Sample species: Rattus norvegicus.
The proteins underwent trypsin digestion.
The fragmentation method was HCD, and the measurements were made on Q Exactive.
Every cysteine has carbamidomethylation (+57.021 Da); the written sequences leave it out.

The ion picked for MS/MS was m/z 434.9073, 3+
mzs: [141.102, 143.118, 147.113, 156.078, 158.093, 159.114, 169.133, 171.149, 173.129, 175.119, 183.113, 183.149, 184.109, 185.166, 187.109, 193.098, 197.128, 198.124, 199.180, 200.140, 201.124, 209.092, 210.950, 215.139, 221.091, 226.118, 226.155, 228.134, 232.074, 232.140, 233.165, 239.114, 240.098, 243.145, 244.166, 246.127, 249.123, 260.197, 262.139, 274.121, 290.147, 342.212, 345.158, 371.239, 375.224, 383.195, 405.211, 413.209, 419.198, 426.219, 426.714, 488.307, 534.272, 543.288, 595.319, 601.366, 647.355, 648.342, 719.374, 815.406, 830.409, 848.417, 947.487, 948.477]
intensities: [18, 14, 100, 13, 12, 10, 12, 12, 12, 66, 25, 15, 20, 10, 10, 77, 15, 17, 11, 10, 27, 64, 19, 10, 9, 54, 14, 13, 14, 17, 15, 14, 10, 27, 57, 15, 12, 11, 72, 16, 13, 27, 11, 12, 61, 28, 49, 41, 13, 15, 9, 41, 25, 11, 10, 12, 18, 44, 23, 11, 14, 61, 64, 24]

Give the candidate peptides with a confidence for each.
  LNKVEACLLDK: confident, 99%

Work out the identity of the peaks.
| m/z | ion |
|---|---|
| 147.113 | y1 |
| 200.140 | a2 |
| 228.134 | b2 |
| 262.139 | y2 |
| 342.212 | int. NKV |
| 345.158 | int. ACL |
| 375.224 | y3 |
| 488.307 | y4 |
| 595.319 | y10^2 |
| 648.342 | y5 |
| 719.374 | y6 |
| 815.406 | b7 |
| 830.409 | y7-18 |
| 848.417 | y7 |
| 947.487 | y8 |

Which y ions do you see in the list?
y1, y2, y3, y4, y5, y6, y7, y8 and y10.